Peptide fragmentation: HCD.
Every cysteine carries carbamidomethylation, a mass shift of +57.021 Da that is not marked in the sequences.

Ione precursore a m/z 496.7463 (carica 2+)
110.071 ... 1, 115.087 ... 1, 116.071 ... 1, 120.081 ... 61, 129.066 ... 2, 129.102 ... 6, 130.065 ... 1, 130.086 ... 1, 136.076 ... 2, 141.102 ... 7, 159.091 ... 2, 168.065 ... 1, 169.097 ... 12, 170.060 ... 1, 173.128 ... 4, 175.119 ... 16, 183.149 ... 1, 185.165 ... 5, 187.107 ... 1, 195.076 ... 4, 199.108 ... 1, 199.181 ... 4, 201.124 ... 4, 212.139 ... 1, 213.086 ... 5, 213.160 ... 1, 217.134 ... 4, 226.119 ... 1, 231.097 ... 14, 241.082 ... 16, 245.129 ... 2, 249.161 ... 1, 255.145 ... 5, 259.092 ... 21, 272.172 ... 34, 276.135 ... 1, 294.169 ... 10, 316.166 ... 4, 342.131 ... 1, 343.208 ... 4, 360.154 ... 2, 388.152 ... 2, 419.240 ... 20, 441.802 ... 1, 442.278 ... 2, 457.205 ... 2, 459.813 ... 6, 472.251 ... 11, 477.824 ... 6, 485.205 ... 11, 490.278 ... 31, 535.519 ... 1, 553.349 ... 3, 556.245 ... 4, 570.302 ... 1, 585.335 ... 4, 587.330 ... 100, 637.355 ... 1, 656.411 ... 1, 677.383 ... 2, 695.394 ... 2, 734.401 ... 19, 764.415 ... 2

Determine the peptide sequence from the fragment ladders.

For the precursor at m/z 496.7463 in charge state 2+, the neutral mass is 991.478 Da.

y ladder (C-terminus first), start = water + proton (19.018):
y1 175.119: +156.101 = R
y2 272.172: +97.053 = P
y3 419.240: +147.068 = F
y4 490.278: +71.038 = A
y5 587.330: +97.052 = P
y6 734.401: +147.071 = F
Subtracting the last y ion from MH+: 258.08 = a gap consistent with E + E

Reading, N- to C-terminus: (258.08 Da)FPAFPR (unresolved stretches are given as masses).

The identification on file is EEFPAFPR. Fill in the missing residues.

EE weighs 258.085, for the gap of 258.08.
Total: 991.476 Da calculated, 991.478 Da from the precursor.

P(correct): 99%
Peak labels: 587.330 [y(5)], 120.081 [immonium F], 272.172 [y(2)], 490.278 [y(4)], 259.092 [b(2)], 419.240 [y(3)], 734.401 [y(6)], 241.082 [b(2)-18], 175.119 [y(1)], 231.097 [a(2)], 169.097 [internal PA], 485.205 [b(4)-18], 294.169 [y(5)(2+)], 141.102 [internal PA-28], 255.145 [y(2)-17], 217.134 [internal FP-28], 316.166 [internal FPA], 556.245 [b(5)-18], 388.152 [b(3)-18], 245.129 [internal FP], 570.302 [y(5)-17]